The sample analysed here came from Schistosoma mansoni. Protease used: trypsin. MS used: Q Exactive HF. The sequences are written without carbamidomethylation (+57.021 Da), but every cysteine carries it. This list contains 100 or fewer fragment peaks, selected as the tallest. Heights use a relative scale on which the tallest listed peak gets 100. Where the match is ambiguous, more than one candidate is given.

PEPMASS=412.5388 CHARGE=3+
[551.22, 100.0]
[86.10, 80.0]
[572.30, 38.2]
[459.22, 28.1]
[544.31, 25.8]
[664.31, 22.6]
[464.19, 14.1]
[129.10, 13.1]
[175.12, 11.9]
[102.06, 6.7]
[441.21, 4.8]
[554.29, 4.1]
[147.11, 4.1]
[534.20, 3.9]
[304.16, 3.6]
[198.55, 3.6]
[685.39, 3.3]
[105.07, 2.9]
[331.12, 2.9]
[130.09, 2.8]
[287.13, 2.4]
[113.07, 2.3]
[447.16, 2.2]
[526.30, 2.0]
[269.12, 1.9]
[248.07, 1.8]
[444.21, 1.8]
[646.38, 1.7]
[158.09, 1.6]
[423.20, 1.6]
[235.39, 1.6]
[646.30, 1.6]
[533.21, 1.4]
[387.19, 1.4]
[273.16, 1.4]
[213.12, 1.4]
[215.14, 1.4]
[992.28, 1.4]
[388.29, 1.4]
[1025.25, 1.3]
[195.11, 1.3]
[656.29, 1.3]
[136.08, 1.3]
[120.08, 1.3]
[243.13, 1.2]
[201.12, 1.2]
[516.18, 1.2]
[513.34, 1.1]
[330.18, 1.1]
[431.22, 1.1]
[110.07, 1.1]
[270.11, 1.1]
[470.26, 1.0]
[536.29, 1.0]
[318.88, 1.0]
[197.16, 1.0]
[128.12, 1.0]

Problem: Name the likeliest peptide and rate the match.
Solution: KGSGEIISCER
Assignment confidence: 0.99

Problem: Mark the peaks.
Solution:
| m/z | ion |
|---|---|
| 86.10 | imm. L/I |
| 102.06 | imm. E |
| 158.09 | y1-NH3 |
| 175.12 | y1 |
| 201.12 | internal IS |
| 215.14 | internal EI-CO |
| 243.13 | internal EI |
| 248.07 | internal SC |
| 273.16 | b3 |
| 287.13 | y2-NH3 |
| 304.16 | y2 |
| 330.18 | b4 |
| 331.12 | internal GSGE |
| 387.19 | internal SGEI |
| 431.22 | a5 |
| 441.21 | b5-H2O |
| 447.16 | y3-NH3 |
| 459.22 | b5 |
| 464.19 | y3 |
| 533.21 | y4-H2O |
| 534.20 | y4-NH3 |
| 544.31 | a6 |
| 551.22 | y4 |
| 554.29 | b6-H2O |
| 572.30 | b6 |
| 646.30 | y5-H2O |
| 664.31 | y5 |
| 685.39 | b7 |

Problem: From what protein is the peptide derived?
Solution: 60S ribosomal protein L18a (c7587_g1_i1, A0A146MGA2), residues 56 to 66 (shared; other genes: 1).

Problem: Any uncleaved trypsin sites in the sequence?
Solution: 1 in total, after K1.